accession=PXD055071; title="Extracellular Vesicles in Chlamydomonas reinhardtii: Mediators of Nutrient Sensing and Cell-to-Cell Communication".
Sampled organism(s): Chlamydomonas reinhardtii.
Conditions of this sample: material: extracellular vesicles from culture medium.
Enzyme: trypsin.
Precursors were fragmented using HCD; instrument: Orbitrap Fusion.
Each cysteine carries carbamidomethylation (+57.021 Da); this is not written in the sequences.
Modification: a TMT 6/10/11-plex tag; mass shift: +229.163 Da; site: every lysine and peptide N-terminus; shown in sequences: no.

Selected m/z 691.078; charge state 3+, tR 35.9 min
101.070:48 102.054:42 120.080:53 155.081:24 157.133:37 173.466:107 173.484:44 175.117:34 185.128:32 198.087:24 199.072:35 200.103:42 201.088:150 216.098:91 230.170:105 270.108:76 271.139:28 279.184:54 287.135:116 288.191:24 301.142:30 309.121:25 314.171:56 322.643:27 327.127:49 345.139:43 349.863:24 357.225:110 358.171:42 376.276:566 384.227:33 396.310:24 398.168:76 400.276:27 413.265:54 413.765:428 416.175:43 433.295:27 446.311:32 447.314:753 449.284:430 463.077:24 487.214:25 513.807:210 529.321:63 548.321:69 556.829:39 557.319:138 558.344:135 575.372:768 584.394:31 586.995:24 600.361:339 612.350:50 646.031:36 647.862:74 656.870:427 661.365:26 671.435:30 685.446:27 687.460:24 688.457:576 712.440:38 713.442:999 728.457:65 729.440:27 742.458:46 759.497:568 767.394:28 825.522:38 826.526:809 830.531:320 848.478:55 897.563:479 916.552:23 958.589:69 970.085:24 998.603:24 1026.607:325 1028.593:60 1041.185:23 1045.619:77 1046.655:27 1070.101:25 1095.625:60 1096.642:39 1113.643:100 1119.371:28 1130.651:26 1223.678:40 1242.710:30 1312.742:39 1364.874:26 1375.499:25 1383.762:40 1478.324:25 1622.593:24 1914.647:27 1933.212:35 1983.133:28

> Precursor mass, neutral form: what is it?
First m/z − 1.00728, then × 3: 2070.212 Da.

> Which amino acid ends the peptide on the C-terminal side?
Lysine, written K.

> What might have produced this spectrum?
1. AVEALLAESQAALQAK - 0.99

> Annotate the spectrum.
376.276 = y1, 447.314 = y2, 575.372 = y3, 288.191 = y3²⁺, 688.457 = y4, 759.497 = y5, 830.531 = y6, 958.589 = y7, 1045.619 = y8, 400.276 = b2, 529.321 = b3, 600.361 = b4, 713.442 = b5, 826.526 = b6, 897.563 = b7, 1026.607 = b8, 1113.643 = b9, 1312.742 = b11, 1383.762 = b12, 558.344 = y3-NH3, 671.435 = y4-NH3, 742.458 = y5-NH3, 1028.593 = y8-NH3, 1095.625 = b9-H2O, 1223.678 = b10-H2O, 685.446 = a5, 157.133 = internal-AL-CO, 185.128 = internal-AL, 198.087 = internal-SQ-H2O, 200.103 = internal-QA, 201.088 = internal-EA, 216.098 = internal-SQ, 271.139 = internal-QAA, 287.135 = internal-SQA, 314.171 = internal-EAL, 345.139 = internal-ESQ, 358.171 = internal-SQAA, 384.227 = internal-QAAL, 101.070 = immonium Q, 102.054 = immonium E, 230.170 = whole tag

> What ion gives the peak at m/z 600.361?
m/z 600.361 is assigned as b4, that is, the first 4 residues (AVEA), charge 1+.

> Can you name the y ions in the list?
y1, y2, y3, y4, y5, y6, y7 and y8.